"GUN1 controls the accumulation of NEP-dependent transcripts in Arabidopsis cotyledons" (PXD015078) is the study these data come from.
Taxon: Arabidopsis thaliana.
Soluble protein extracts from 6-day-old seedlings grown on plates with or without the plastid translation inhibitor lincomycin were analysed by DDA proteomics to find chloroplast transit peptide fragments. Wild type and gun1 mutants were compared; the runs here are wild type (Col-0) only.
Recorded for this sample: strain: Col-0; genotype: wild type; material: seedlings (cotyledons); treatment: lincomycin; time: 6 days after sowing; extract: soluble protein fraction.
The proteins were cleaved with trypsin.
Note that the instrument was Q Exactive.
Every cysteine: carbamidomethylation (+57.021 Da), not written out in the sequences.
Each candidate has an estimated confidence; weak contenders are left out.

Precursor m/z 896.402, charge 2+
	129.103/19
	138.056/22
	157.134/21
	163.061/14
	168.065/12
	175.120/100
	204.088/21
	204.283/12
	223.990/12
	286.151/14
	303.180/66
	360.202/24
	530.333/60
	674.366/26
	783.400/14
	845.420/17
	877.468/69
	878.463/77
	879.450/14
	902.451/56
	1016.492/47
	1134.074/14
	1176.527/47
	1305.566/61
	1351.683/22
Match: AINGMECNGGNSGAVNAR
Confidence in the match: 90%
Other candidates: none
Calculated monoisotopic mass: 1790.7788 Da; Intensity explained: 46%; Neutral mass: 1790.789 Da; Order taken from the database: A1-M5, G10-N11, S12-V15, N16-A17
Ion assignments: 157.134 a2; 175.120 y1; 360.202 y3; 674.366 y7; 845.420 y9; 902.451 y10; 1016.492 y11; 1176.527 y12; 1305.566 y13